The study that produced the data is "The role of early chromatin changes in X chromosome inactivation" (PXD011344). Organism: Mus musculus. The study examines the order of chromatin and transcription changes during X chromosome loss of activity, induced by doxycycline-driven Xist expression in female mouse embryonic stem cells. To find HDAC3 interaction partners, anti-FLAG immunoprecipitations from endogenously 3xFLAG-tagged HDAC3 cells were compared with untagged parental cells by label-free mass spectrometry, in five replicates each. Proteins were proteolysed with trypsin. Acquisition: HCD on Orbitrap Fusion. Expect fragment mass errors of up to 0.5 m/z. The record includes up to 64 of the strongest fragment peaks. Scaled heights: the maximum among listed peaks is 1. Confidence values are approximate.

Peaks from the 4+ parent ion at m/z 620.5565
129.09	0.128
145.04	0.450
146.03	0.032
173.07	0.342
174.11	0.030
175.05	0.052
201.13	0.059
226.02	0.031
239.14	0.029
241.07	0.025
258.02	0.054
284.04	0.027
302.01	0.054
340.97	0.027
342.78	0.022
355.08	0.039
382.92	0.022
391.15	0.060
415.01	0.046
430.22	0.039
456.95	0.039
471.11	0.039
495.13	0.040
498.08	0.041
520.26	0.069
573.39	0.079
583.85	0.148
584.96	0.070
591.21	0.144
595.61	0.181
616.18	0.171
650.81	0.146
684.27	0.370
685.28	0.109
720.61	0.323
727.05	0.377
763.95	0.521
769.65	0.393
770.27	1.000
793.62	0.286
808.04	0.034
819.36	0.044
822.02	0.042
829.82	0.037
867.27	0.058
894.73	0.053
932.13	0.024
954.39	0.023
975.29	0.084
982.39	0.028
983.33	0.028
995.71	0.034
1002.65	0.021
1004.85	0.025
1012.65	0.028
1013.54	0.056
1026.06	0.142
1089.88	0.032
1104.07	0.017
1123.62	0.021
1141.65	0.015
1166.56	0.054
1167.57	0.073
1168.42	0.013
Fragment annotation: [(175.05, "y1 +R"), (391.15, "y3 +SE"), (520.26, "y4 +E"), (591.21, "y5 +A"), (819.36, "y7 +VE"), (982.39, "y8 +Y"), (1166.56, "y10 +PS"), (583.85, "y10 2+"), (975.29, "y17 2+"), (684.27, "y18 3+ +T"), (727.05, "y19 3+ +Q"), (793.62, "y21 3+ +AE"), (173.07, "b2 +TA"), (302.01, "b3 +E"), (430.22, "b4 +Q"), (284.04, "b3-H2O"), (1167.57, "b11-H2O"), (145.04, "a2"), (616.18, "parent-H2O 4+"), (1168.42, "b11-H2O iso1")]
ID: TAEQTSEGRPKKPSYVEAESER
ID confidence: almost certain
Molecular formula: C103H167N31O40; Calculated mass: 2478.1987 Da; Precursor error: -0.7 ppm; Bond coverage: 12 of 21; Protein: Protein cordon-bleu (Cobl, Q5NBX1); Residues: 1205-1226; Organism: Mus musculus; Observed mass: 2478.197 Da